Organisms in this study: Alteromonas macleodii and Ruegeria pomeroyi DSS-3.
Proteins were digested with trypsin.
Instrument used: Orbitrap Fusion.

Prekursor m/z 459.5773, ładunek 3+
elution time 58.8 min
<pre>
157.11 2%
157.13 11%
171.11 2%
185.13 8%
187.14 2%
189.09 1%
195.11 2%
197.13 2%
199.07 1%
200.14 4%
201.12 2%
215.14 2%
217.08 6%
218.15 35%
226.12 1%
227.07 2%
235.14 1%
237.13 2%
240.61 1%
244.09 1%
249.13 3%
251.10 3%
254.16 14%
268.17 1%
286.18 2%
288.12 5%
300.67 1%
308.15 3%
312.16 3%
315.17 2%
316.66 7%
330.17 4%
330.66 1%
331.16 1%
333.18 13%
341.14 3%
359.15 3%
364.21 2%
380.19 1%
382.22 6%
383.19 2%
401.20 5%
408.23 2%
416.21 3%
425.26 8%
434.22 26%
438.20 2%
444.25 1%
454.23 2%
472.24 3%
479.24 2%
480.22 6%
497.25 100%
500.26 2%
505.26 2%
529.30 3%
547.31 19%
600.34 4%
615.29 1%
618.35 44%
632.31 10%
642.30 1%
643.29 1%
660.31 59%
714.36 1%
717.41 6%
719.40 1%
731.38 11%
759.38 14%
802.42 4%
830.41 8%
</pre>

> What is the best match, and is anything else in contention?
RPQDYVALTDAK, very high

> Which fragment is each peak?
- int. AL-CO, 157.13
- int. VA, 171.11
- int. AL, 185.13
- int. LT-CO, 187.14
- int. TD-CO, 189.09
- int. LT-H2O, 197.13
- int. TD-H2O, 199.07
- y2-H2O, 200.14
- y2-NH3, 201.12
- int. LT, 215.14
- int. TD, 217.08
- y2, 218.15
- int. PQ, 226.12
- b2-NH3, 237.13
- b4-NH3++, 240.61
- int. QD, 244.09
- b4++, 249.13
- b2, 254.16
- int. ALT-H2O, 268.17
- int. ALT, 286.18
- int. TDA, 288.12
- y6-H2O++, 300.67
- int. LTD-H2O, 312.16
- y3-H2O, 315.17
- int. LTD, 330.17
- b5++, 330.66
- y3, 333.18
- int. PQD, 341.14
- b3-H2O, 364.21
- b6++, 380.19
- b3, 382.22
- int. ALTD, 401.20
- y4-H2O, 416.21
- y4, 434.22
- b4-H2O, 479.24
- b4-NH3, 480.22
- b4, 497.25
- y5-H2O, 529.30
- y5, 547.31
- y6-H2O, 600.34
- y6, 618.35
- a5, 632.31
- b5-H2O, 642.30
- b5-NH3, 643.29
- b5, 660.31
- y7, 717.41
- a6, 731.38
- b6, 759.38
- a7, 802.42
- b7, 830.41

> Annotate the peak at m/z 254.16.
The signal at m/z 254.16 corresponds to b2, namely the first 2 residues (RP), charge 1+.

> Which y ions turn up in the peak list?
y2, y3, y4, y5, y6 and y7.